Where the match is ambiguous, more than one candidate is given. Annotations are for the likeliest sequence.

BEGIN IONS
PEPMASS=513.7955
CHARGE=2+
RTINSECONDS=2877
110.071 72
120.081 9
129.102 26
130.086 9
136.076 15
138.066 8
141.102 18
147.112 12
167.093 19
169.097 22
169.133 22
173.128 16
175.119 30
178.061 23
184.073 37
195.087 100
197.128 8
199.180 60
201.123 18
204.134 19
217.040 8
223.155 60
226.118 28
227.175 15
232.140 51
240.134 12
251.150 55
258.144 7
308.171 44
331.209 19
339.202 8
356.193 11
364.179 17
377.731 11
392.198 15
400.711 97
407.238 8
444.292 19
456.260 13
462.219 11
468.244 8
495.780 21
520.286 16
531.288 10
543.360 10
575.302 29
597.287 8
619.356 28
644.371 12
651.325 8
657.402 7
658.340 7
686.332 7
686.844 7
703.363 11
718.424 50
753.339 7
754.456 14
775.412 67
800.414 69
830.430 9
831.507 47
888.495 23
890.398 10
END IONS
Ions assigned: 147.112 -> y1+ +K | 204.134 -> y2+ +G | 462.219 -> y4+ +EE | 575.302 -> y5+ +I | 703.363 -> y6+ +Q | 800.414 -> y7+ +P | 400.711 -> y7++ | 227.175 -> b2+ +LI | 129.102 -> y1-H2O+ | 130.086 -> y1-NH3+ | 686.332 -> y6-NH3+ | 392.198 -> y7-NH3++ | 199.180 -> a2+ | 339.202 -> internal IPQ | 468.244 -> internal PQIE | 597.287 -> internal PQIEE
Top candidate: LIPQIEEGK (confidence 0.99)
Modified residues: none
Chemical formula: C46H79N11O15
Calculated monoisotopic mass: 1025.5757 Da
Species: Phaffia rhodozyma
Likely interfering peptide: HLMLLADGR [z=2] - 175.119 -> y1+ | 232.140 -> y2+ | 251.150 -> b2+ | 531.288 -> y5+ | 644.371 -> y6+ | 775.412 -> y7+ | 888.495 -> y8+

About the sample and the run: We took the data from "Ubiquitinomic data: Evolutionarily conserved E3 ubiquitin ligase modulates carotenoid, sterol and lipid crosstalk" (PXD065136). The sample comes from Phaffia rhodozyma. Experimental condition: strain: CBS 6938; material: cells; time: 12 h culture; extract: K-ε-GG ubiquitin remnant peptide enrichment. The proteins had been digested by trypsin. The spectra come from Q Exactive HF-X, and fragmentation was by HCD.